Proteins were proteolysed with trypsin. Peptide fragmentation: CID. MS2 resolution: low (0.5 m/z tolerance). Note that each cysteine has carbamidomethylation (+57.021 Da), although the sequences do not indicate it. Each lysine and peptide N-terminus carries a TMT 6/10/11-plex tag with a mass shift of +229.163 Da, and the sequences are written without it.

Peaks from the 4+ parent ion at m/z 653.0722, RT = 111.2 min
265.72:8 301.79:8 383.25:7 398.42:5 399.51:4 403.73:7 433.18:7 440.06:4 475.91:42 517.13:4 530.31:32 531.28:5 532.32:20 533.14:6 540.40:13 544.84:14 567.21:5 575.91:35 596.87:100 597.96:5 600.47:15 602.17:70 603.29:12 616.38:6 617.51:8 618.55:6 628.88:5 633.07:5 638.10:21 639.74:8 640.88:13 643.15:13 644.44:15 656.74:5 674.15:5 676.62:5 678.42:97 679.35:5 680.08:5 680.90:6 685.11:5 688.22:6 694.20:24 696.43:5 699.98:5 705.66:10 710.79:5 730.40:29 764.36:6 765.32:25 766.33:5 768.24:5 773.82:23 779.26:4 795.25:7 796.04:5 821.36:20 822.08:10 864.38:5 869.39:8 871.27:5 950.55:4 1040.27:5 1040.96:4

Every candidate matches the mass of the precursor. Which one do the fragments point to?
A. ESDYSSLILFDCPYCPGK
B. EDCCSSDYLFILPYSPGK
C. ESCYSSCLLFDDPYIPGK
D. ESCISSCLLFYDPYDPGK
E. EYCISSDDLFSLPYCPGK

EYCISSDDLFSLPYCPGK, option E. Ion types: b and y; matched: 5 for A, 6 for B, 7 for C, 4 for D and 11 for E.

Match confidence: 0.99
Matched peaks: 433.18 -> y2, 530.31 -> y3, 265.72 -> y3++, 950.55 -> y6, 475.91 -> y6++, 532.32 -> y7++, 575.91 -> y8++, 705.66 -> y10++, 795.25 -> b4, 600.47 -> b8++, 730.40 -> b10++, 773.82 -> b11++, 821.36 -> y12++ or b12-H2O++, 531.28 -> y3 M+1